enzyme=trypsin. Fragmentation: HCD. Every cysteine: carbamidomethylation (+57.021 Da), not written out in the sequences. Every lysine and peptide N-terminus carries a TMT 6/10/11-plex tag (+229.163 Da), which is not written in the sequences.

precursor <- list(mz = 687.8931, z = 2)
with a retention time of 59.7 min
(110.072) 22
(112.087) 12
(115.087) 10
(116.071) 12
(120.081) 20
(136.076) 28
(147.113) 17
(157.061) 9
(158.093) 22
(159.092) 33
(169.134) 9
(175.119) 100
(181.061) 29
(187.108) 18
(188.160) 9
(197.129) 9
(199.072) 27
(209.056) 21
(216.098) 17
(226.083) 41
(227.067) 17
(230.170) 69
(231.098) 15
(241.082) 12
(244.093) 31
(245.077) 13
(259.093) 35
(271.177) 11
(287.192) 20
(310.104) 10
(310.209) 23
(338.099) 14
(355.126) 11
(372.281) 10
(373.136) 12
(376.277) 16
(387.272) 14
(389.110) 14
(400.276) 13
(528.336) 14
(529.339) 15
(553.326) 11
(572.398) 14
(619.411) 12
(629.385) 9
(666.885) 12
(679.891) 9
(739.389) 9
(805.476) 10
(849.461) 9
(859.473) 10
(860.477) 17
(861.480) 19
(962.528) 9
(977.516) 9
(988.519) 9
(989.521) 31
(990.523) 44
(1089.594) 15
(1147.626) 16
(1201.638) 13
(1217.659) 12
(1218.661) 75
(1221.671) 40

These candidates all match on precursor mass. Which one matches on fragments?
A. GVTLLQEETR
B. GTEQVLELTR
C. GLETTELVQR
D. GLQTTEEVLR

D, GLQTTEEVLR. The b and y ion matches total 3 for A, 2 for B, 3 for C and 8 for D.

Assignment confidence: 99%
What each peak is: 112.087 -> immonium R-17, 158.093 -> y(1)-17, 175.119 -> y(1), 230.170 -> tag ion, 271.177 -> y(2)-17, 287.192 -> b(1), 372.281 -> a(2), 387.272 -> y(3), 400.276 -> b(2), 528.336 -> b(3), 629.385 -> b(4), 859.473 -> b(6), 988.519 -> b(7)